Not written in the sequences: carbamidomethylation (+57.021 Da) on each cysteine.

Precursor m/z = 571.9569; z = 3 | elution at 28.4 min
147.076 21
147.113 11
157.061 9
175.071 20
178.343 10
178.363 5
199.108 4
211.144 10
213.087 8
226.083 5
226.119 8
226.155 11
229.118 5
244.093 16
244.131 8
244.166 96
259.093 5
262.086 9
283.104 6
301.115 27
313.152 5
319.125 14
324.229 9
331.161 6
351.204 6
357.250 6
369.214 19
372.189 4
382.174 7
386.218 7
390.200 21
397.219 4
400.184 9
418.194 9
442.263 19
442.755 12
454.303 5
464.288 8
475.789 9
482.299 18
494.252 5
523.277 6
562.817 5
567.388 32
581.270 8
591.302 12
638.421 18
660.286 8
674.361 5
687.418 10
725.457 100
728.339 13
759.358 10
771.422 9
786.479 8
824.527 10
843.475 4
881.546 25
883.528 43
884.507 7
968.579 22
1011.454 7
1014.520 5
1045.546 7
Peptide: KETEGDVPSPADVIEK
Posterior probability: 90%
Modifications: none; Theoretical neutral mass: 1712.8469 Da; Precursor error: +1.2 ppm; Order taken from the database: K1-D6, P8-S9, A11-E15
Matched peaks:
y1 147.113
b7 759.358
y7 771.422
b6 660.286
y7++ 386.218
y6 674.361
Further peaks fit a co-eluting peptide: SSSGVSAPLIPK (2+), giving b2 175.071, y2 244.166, b4 319.125, y3 357.250, b5 418.194, y5 567.388, y6 638.421, y7 725.457, y8 824.527, y9 881.546, y10 968.579

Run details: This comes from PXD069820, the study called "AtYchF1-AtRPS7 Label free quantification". The sample under study is from Arabidopsis thaliana. Digested with trypsin. MS2 spectra: HCD, acquired on Orbitrap Fusion Lumos.